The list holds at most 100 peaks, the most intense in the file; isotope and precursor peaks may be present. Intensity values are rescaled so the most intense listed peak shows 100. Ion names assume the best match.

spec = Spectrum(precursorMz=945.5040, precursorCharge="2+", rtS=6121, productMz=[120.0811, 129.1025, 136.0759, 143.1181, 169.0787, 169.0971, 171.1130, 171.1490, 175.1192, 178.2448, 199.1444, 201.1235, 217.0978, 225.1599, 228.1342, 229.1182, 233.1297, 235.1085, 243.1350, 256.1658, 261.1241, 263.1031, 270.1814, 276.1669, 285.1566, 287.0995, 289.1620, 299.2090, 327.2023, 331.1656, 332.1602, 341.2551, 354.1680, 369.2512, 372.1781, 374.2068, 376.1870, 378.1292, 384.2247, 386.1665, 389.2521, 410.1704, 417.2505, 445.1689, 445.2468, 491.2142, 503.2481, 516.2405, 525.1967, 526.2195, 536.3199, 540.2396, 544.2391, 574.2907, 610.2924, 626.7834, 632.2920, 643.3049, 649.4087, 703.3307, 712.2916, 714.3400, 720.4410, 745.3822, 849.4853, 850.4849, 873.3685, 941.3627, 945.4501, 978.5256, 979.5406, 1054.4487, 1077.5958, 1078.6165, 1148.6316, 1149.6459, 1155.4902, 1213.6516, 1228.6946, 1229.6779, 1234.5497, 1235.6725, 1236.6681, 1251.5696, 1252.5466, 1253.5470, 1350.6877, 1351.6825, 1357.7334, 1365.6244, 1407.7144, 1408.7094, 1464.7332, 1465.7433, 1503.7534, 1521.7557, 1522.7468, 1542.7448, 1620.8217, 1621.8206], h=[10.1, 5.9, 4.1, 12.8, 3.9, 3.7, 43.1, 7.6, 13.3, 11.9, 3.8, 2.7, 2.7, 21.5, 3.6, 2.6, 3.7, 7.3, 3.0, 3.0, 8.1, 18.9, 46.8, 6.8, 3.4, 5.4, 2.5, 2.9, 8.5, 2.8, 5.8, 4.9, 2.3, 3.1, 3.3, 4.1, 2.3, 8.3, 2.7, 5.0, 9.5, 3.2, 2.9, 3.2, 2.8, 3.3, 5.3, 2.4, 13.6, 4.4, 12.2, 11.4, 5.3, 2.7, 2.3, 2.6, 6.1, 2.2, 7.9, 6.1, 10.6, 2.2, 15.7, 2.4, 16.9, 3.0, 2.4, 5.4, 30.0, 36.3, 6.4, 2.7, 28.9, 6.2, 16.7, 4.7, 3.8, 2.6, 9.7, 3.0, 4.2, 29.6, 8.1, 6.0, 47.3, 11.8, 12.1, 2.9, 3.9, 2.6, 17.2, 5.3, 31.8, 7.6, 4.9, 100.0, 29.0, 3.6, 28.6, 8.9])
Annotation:
y(1) 175.1192
y(2) 276.1669
y(3) 389.2521
y(4) 536.3199
y(5) 649.4087
y(6) 720.4410
y(7) 849.4853
y(8) 978.5256
y(9) 1077.5958
y(10) 1148.6316
y(11) 1235.6725
y(12) 1350.6877
y(13) 1407.7144
y(14) 1464.7332
y(15) 1521.7557
y(16) 1620.8217
b(2) 171.1130
b(3) 270.1814
b(4) 369.2512
y(15)-H2O 1503.7534
a(2) 143.1181
a(4) 341.2551
internal VV-CO 171.1490
internal VV 199.1444
internal VE-CO 201.1235
internal VE 229.1182
internal VVG 256.1658
internal GGGD 287.0995
internal AVVG 327.2023
imm(F) 120.0811
y(7) M+1 850.4849
y(11) M+1 1236.6681
y(12) M+1 1351.6825
y(13) M+1 1408.7094
y(14) M+1 1465.7433
y(15) M+1 1522.7468
y(16) M+1 1621.8206
Best match: VAVVGGGDSAVEEALFLTR, probability 0.99
Modifications: none
Monoisotopic mass: 1888.9894 Da
Precursor error: +2.1 ppm
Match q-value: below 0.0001
Order taken from the database: V1-A2

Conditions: The sample derives from Moorella thermoacetica ATCC 39073. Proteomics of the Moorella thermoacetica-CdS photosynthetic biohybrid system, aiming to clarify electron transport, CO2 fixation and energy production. Recorded for this sample: strain: ATCC 39073. Digest: trypsin. Mass spectrometer Orbitrap Fusion Lumos, fragmentation HCD.